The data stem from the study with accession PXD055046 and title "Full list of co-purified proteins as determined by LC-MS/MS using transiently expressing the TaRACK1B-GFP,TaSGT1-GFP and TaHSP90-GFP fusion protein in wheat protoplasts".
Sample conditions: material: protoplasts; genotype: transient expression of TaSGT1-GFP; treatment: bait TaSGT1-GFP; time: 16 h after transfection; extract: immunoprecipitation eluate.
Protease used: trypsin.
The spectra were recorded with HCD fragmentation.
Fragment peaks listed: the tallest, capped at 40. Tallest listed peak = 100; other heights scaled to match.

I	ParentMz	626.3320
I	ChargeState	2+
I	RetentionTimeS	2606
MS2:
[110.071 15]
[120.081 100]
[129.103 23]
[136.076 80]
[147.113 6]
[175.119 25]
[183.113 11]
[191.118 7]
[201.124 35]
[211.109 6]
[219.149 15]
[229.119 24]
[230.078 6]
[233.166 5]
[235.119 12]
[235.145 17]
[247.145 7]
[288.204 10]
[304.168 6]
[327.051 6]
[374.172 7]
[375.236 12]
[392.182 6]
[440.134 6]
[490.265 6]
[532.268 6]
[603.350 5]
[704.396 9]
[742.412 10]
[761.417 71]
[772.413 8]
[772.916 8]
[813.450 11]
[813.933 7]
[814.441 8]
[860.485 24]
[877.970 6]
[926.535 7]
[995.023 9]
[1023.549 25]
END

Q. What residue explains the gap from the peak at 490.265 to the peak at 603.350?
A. The spacing comes out at 113.085. That corresponds to leucine or isoleucine (L/I), residue mass 113.084.

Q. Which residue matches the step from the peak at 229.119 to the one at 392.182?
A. The two peaks differ by 163.063; this matches tyrosine (Y), residue mass 163.063.

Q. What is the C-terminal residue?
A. Arginine [R].

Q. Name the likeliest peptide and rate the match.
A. EVYVGTLDSLR
Confidence in the match: 99%

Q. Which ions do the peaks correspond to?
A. 136.08 (immonium Y), 761.42 (y7), 201.12 (a2), 175.12 (y1), 1023.55 (y9), 860.49 (y8), 229.12 (b2), 375.24 (y3), 288.20 (y2), 704.40 (y6), 374.17 (b3-18), 392.18 (b3), 211.11 (b2-18), 490.27 (y4), 603.35 (y5)

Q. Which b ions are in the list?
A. b2 and b3.